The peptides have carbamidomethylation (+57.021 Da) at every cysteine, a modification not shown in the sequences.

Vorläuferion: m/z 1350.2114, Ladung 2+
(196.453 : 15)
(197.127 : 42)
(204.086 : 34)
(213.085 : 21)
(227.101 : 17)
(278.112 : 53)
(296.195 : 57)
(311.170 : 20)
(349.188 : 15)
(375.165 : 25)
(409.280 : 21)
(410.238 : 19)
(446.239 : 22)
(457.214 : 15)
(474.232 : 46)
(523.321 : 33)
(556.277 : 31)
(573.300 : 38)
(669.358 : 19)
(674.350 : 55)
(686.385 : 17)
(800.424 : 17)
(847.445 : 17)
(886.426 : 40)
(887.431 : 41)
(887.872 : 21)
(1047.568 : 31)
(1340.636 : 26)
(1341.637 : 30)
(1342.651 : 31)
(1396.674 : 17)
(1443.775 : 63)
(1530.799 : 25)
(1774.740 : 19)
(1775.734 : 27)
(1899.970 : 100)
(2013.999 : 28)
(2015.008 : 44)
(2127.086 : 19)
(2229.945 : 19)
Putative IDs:
1. YNPVVLNPNSASPWLSLNADLTSVK (0.90)
Elemental formula: C122H191N31O38
Calculated mass: 2698.3966 Da
Error: +4.3 ppm
Explained intensity: 64%
Cleavages seen: 10 of 24
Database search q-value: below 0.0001
Residues the ladder does not order: Y1-N2, P8-A11, P13-L15, S16-L17, N18-K25
Marked peaks:
y18 1899.97
y13 1443.78
internal-PVV 296.20
b2 278.11
b4 474.23
y19 isotope 2015.01
internal-PV 197.13
b5 573.30
internal-PVVLN 523.32
y10 1047.57
b5-NH3 556.28
y19 2014.00
b3 375.17
y14 1530.80
a4 446.24
internal-PVVL 409.28
internal-NPV 311.17
y20 2127.09
b6-NH3 669.36
internal-NPVV 410.24
y8 847.45
b7 800.42
b6 686.39
Another precursor seems to contribute: VWGNVVTVEWADPIEDPDPEVMAK (2+, m/z 1348.65): y3 349.19, b4 457.21, y6 674.35, y8 886.43, y12 1340.64

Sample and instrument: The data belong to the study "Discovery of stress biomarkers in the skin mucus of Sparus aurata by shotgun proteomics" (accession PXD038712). In terms of species, the sample is from Sparus aurata. Recorded for this sample: material: skin mucus; treatment: hypoxia. Protein cleavage by trypsin. Measurements were performed with Q Exactive as the instrument.